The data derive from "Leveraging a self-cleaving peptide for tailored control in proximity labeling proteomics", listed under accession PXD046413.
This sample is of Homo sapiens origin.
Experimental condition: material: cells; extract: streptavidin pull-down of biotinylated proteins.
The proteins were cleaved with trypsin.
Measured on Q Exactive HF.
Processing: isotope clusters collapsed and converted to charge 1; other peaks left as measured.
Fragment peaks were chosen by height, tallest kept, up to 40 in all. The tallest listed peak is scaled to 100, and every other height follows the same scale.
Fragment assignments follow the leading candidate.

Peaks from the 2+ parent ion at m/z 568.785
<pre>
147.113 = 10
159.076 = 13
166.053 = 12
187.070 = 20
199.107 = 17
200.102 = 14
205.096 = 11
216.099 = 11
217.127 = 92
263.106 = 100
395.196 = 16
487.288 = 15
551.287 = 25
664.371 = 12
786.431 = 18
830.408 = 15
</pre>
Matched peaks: 147.113 y1 | 200.102 b3 | 395.196 y3 | 487.288 y5-64 | 551.287 y5 | 664.371 y6 | 786.431 y8-64
Rank 1: AAGSGELGVTM[+15.9949]K
Probability: 90%
Modifications: oxidation on M11
Elemental formula: C46H81N13O18S
Calculated mass: 1135.5543 Da
Matched intensity: 28%
Backbone bonds with an ion: 5 of 11
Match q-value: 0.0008
Residues the ladder does not order: A1-G3, S4-E6, G8-V9, T10-M11